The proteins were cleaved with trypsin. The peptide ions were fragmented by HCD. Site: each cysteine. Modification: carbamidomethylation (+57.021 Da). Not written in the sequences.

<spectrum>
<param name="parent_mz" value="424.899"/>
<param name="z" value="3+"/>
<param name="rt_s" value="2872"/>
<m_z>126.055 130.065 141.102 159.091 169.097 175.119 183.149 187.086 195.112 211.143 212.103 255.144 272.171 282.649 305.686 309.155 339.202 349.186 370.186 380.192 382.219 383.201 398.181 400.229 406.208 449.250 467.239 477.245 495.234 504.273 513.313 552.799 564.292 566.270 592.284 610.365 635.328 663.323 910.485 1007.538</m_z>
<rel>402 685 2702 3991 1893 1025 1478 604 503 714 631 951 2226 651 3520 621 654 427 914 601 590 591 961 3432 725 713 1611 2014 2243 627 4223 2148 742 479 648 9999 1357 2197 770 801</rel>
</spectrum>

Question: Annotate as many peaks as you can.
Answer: {"175.119": "y1", "272.171": "y2", "400.229": "y3", "513.313": "y4", "610.365": "y5", "305.686": "y5++", "910.485": "y8", "1007.538": "y9", "504.273": "y9++", "552.799": "y10++", "169.097": "b2", "477.245": "b6", "663.323": "b7", "255.144": "y2-NH3", "382.219": "y3-H2O", "383.201": "y3-NH3", "141.102": "a2", "449.250": "a6", "635.328": "a7", "183.149": "internal-PL-CO", "195.112": "internal-PP", "211.143": "internal-PL", "212.103": "internal-PGG", "309.155": "internal-PPGG", "339.202": "internal-PLQ", "349.186": "internal-PPPG", "398.181": "internal-PGGW", "406.208": "internal-PPPGG", "495.234": "internal-PPGGW", "592.284": "internal-PPPGGW", "159.091": "imm(W)"}

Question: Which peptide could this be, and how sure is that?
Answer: APPPGGWPLQPR
Confidence: 0.99
Could also be: none

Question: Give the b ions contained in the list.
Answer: b2, b6 and b7.

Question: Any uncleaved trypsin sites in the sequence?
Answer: No.